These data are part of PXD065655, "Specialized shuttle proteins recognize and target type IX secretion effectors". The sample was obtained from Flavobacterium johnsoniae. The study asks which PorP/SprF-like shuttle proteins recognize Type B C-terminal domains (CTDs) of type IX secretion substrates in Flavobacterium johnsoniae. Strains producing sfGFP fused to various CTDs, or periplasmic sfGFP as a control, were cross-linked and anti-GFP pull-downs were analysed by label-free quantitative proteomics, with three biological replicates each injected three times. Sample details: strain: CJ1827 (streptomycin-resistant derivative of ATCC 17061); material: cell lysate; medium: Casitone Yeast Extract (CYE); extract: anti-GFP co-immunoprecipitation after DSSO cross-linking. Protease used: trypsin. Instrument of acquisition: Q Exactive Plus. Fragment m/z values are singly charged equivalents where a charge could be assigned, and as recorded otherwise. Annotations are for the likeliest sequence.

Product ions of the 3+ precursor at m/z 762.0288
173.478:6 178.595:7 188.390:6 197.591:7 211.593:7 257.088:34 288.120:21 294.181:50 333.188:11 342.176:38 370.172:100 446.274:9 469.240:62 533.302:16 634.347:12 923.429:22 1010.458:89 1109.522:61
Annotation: b3 = 288.120 | y3 = 333.188 | y4 = 446.274 | y5 = 533.302 | y6 = 634.347 | y8 = 923.429 | y9 = 1010.458 | y10 = 1109.522
Rank 1: TADVTVSGSGNSVVSC(+57.02)ETSLTGR (high)
Elemental formula: C90H154N28O39S; Calculated mass: 2283.0649 Da; Cleavages seen: 8 of 22; Source protein: Putative auto-transporter adhesin head GIN domain-containing protein (Fjoh_2749, A5FGA3); Position in protein: 189-211; Measured neutral mass: 2283.065 Da; Order not shown by the fragments: T1-D3, V4-V13, C16-E17, T21-R23